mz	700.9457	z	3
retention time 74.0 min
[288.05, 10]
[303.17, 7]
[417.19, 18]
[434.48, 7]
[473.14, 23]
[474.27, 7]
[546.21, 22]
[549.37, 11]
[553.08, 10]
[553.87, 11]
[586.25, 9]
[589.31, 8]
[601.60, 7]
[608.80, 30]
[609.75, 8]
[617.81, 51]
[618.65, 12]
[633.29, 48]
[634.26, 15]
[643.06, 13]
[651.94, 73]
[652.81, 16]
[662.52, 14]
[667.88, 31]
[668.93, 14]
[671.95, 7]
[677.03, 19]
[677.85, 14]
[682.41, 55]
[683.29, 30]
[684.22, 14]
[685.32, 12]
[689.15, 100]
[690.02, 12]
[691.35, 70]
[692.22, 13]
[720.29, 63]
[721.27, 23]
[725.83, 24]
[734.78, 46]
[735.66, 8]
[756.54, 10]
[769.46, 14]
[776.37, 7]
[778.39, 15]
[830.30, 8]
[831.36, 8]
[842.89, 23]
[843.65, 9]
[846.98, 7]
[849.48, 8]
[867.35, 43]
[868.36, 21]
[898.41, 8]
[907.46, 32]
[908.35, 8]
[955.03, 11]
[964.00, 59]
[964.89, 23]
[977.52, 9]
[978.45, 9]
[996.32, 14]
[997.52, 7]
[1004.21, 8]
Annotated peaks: {"288.05": "y2", "303.17": "b6-H3PO4++", "417.19": "y3", "546.21": "y4", "549.37": "y9++", "553.08": "b9++", "608.80": "b10-H2O++", "617.81": "b10++", "633.29": "y5", "634.26": "y5 isotope", "667.88": "precursor-H3PO4+++", "682.41": "b11-H2O++ or y16+++", "691.35": "b11++", "720.29": "y6", "721.27": "y6 isotope", "725.83": "b12-H2O++", "734.78": "b12++", "769.46": "b13-H2O++", "778.39": "b13++", "842.89": "b14++", "867.35": "y7", "868.36": "y7 isotope", "898.41": "b15-H2O++", "907.46": "b15++", "955.03": "b16-H2O++", "964.00": "b16++", "996.32": "y8", "997.52": "y8 isotope", "1004.21": "b8"}
Putative peptide: GHS(ph)PEDDWTEFSSEEIR (prob. 95%); alternatively GHSPEDDWT(ph)EFSSEEIR (prob. 5%)
Positional isomers that this scan does not fully resolve.
Formula: C86H122N23O37P | Monoisotopic mass: 2099.8110 Da | Precursor error: +2.1 ppm | Share of listed intensity explained: 59% | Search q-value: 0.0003 | Measured neutral mass: 2099.815 Da | Residues whose order the peaks leave open: G1-W8

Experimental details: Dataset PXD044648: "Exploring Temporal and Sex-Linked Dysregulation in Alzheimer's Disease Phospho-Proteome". The sample derives from Mus musculus. Conditions of this sample: material: hippocampus; time: 9 months of age; extract: TiO2-enriched phosphopeptides. Proteolysis was carried out with trypsin. Acquired on LTQ Orbitrap Elite with CID. Low-resolution MS/MS; allow 0.5 m/z on fragment masses.